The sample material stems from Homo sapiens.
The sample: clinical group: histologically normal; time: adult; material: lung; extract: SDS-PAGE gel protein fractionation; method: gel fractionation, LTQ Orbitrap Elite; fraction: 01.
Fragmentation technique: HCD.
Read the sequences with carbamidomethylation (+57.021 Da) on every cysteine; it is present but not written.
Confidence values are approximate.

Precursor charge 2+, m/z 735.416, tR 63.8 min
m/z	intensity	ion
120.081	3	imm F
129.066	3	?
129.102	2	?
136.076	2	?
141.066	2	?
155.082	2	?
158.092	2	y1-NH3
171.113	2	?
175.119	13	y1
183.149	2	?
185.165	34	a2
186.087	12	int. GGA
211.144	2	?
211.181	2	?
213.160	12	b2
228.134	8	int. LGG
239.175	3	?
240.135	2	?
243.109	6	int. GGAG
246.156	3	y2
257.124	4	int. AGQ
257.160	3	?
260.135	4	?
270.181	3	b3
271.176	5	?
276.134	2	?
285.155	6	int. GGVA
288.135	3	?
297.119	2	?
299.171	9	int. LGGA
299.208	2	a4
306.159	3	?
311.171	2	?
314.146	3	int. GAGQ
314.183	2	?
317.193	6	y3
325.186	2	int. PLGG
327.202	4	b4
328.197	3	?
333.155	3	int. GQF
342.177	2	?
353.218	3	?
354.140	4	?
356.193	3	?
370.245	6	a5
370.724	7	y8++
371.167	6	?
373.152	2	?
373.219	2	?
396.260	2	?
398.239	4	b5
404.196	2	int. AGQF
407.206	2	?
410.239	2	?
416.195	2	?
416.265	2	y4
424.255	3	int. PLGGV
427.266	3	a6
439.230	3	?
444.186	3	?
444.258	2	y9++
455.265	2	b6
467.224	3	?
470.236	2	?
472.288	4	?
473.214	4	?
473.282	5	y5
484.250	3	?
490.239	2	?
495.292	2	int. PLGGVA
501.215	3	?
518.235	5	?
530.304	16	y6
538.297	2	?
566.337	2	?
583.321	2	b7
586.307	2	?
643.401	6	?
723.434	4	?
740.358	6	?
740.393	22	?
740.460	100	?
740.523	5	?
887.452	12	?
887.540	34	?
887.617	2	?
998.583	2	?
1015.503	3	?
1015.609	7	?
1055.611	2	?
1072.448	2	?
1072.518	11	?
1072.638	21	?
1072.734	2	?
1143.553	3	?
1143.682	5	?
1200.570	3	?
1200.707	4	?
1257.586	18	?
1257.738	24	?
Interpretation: VLGGAGQFPLGGVAAR
Probability correct: 0.99
Elemental formula: C66H108N20O18
Calculated mass: 1468.8150 Da
Protein match: Elastin (ELN, P15502)
Residues: 747-762
Protein's organism: Homo sapiens
Order taken from the database: V1-L2, P9-L10